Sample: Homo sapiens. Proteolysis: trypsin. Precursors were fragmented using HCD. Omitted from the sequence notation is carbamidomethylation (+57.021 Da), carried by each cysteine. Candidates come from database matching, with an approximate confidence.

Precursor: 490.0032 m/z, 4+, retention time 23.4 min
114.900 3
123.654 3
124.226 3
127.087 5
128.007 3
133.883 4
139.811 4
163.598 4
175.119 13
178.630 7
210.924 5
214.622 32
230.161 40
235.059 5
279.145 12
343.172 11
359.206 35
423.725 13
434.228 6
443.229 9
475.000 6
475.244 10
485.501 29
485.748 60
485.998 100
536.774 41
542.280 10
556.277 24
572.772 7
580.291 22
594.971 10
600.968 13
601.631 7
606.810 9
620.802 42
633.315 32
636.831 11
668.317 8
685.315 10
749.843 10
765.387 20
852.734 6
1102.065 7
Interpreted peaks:
y1	175.12
b3^2	214.62
y3^2	230.16
b4^2	279.15
b5^2	343.17
y5^2	359.21
y6^2	423.73
b7-H2O^2	434.23
b7^2	443.23
parent-H2O^4	485.50
parent-NH3^4	485.75
parent-NH3^4 13C	486.00
y8^2	536.77
b9^2	556.28
y9^2	580.29
b14^3	594.97
y14^3	600.97
b10^2	620.80
y10^2	636.83
b5-NH3	668.32
b11^2	685.32
b12^2	749.84
y12^2	765.39
Ranked matches:
#1 RRDEQLSPEEEEKRR - 0.99
Chemical formula: C78H133N29O30
Calculated mass: 1955.9773 Da
Error: +3.3 ppm
Share of listed intensity explained: 80%
Backbone bonds with an ion: 11 of 14
Source protein: Fos-related antigen 2 (FOSL2, P15408)
Location: 114-128
Protein's organism: Homo sapiens
Observed mass: 1955.984 Da